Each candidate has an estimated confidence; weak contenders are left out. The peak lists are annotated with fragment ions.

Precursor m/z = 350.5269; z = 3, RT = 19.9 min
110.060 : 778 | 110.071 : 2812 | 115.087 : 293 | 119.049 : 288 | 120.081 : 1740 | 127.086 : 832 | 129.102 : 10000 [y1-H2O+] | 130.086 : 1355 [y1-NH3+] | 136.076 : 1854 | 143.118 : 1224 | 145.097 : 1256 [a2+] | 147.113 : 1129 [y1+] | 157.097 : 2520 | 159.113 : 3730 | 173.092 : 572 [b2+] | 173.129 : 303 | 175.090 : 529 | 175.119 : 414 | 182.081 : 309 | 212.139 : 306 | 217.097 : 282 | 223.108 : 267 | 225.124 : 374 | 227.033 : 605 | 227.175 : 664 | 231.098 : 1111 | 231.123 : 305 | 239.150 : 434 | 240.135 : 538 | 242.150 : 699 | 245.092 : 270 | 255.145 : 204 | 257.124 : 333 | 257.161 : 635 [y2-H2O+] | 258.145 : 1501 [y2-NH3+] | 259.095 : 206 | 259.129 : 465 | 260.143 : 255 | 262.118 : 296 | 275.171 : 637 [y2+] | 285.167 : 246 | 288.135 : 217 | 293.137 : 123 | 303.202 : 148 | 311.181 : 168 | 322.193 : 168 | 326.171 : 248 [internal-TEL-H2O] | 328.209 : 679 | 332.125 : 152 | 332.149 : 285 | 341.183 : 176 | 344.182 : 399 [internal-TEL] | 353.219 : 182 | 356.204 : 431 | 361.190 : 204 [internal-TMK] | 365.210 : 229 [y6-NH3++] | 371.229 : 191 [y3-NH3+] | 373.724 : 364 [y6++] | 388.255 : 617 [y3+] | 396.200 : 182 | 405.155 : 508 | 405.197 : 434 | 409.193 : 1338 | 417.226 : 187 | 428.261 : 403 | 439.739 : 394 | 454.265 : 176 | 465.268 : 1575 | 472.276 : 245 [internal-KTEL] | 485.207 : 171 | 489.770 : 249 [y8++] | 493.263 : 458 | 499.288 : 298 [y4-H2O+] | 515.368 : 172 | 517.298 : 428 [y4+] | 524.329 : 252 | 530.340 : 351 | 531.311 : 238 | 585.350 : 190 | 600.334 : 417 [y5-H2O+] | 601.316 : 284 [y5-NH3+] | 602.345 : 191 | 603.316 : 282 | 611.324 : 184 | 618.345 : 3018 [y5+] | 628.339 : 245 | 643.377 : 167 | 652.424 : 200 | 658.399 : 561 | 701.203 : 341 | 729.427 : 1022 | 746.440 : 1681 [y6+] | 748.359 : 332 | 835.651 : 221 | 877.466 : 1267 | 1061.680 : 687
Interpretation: ATMKTELQK
P(correct): 99%
Lower-ranked matches: none in contention
Chemical formula: C44H80N12O15S | Precursor error: +0.2 ppm | Share of listed intensity explained: 39% | Bonds covered: 8 of 8 | Protein match: Desmoplakin (DSP, P15924) | Residues: 826-834 | Protein's organism: Homo sapiens | Precursor neutral mass: 1048.559 Da | Order taken from the database: none

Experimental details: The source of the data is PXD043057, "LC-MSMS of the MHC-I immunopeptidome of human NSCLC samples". Sample from Homo sapiens. The sample: material: lung tumor tissue; clinical group: non-small cell lung carcinoma; extract: MHC class I immunoprecipitation (W6/32), eluted peptides. Digestion protocol: none (no protease). Recorded on orbitrap.